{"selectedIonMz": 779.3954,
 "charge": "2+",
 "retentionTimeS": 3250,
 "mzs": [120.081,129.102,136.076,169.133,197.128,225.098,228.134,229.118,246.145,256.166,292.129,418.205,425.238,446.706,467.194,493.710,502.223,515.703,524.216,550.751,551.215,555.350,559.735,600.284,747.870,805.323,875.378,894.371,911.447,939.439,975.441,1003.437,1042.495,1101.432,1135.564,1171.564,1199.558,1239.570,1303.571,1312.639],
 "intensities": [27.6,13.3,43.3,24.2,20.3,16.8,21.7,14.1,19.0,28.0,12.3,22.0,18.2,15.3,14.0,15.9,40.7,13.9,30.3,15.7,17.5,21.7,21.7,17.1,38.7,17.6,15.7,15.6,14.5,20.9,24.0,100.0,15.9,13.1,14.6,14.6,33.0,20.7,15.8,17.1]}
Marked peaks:
y2-H2O: 228.134
y2-NH3: 229.118
y2: 246.145
b9-NH3++: 493.710
b9++: 502.223
b10++: 550.751
y5: 555.350
b11++: 600.284
b8: 875.378
b9-CH4SO: 939.439
a9: 975.441
b9: 1003.437
b11-CH4SO: 1135.564
a11: 1171.564
b11: 1199.558
b12: 1312.639
Peptide: SM(ox)ANRGQNQPVLNI (0.90)
Modifications: oxidation on M2
Theoretical neutral mass: 1556.7729 Da
Explained intensity: 45%
Cleavages seen: 5 of 13
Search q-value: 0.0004
Species: Homo sapiens
Neutral mass: 1556.776 Da
Residues the ladder does not order: S1-N8, N13-I14

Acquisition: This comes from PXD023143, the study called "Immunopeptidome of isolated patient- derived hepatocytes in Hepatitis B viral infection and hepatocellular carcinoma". organism=Homo sapiens. Recorded for this sample: extract: HLA-I bound peptides (immunoprecipitation). Prep note: protease digestion skipped. Run on Orbitrap Fusion Lumos, fragmented with HCD.